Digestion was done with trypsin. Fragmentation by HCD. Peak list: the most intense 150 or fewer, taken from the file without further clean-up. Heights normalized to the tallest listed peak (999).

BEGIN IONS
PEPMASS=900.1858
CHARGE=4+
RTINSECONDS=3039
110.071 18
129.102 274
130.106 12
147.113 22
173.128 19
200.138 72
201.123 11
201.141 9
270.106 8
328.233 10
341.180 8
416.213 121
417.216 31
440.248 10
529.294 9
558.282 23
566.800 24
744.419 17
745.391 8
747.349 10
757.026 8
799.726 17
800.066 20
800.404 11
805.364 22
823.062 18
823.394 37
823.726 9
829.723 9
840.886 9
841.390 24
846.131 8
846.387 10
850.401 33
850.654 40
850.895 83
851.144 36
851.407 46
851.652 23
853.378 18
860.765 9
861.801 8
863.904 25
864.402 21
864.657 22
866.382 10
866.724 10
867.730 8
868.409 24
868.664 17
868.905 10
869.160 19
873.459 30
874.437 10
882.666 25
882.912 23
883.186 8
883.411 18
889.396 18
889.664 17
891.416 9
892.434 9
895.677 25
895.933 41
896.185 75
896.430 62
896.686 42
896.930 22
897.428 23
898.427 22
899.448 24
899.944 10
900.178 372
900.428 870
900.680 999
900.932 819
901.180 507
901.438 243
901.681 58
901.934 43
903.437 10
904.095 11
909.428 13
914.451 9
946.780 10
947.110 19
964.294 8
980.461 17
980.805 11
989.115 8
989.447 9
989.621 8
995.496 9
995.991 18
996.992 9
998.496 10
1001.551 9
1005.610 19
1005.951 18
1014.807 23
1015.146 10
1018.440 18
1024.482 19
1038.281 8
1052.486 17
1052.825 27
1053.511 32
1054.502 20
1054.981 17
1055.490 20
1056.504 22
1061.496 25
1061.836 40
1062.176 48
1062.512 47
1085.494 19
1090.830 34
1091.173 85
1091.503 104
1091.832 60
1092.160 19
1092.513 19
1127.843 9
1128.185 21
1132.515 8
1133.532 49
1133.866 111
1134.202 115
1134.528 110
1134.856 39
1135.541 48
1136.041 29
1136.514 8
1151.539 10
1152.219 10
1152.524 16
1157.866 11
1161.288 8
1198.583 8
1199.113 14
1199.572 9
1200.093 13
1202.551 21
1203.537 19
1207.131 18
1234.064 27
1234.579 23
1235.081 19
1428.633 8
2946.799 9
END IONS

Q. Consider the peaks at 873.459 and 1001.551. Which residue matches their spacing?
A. The gap equals 128.092 and corresponds to lysine (K), which has a residue mass of 128.095.

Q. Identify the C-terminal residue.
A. K (lysine).

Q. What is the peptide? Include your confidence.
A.
- AKKDDTDDEIAKYDGKWEVEEMKESKLPGDK - almost certain, 99%

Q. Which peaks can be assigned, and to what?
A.
| m/z | ion |
|---|---|
| 900.68 | p++++ M+2 |
| 900.43 | p++++ M+1 |
| 900.93 | p++++ M+3 |
| 900.18 | p++++ |
| 129.10 | y1-H2O |
| 416.21 | y4 |
| 1134.20 | y29+++ M+2 |
| 1133.87 | y29+++ M+1 |
| 1134.53 | y29+++ M+3 |
| 1091.50 | y28+++ M+2 |
| 1091.17 | y28+++ M+1 |
| 896.19 | p-NH3++++ M+1 |
| 200.14 | b2 |
| 896.43 | p-NH3++++ M+2 |
| 1091.83 | y28+++ M+3 |
| 1133.53 | y29+++ |
| 1062.18 | b27+++ M+2 |
| 1062.51 | b27+++ M+3 |
| 896.69 | p-NH3++++ M+3 |
| 895.93 | p-NH3++++ |
| 1061.84 | b27+++ M+1 |
| 850.65 | y29++++ M+1 |
| 823.39 | y21+++ M+1 |
| 1090.83 | y28+++ |
| 850.40 | y29++++ |
| 417.22 | y4 M+1 |
| 873.46 | y8 |
| 1052.83 | y27+++ M+1 |
| 1061.50 | b27+++ |
| 895.68 | p-H2O++++ |
| 566.80 | y10++ |
| 558.28 | b5 |
| 147.11 | y1 |
| 1202.55 | b11 |
| 1055.49 | b18++ M+1 |
| 1018.44 | b9 |
| 995.99 | y17++ M+1 |
| 889.40 | b8 |
| 823.06 | y21+++ |
| 980.46 | y25+++ |
| 1052.49 | y27+++ |
| 1054.98 | b18++ |
| 744.42 | y7 |
| 130.11 | y1-H2O M+1 |
| 866.72 | b22+++ M+1 |
| 866.38 | b22+++ |
| 747.35 | b13++ |
| 328.23 | b3 |
| 995.50 | y17++ |
| 201.14 | b2 M+1 |
| 823.73 | y21+++ M+2 |
| 860.77 | y22+++ |
| 529.29 | y5 |
| 1001.55 | y9 |
| 1198.58 | y20++ |
| 745.39 | y13++ |
| 270.11 | int(PGD) |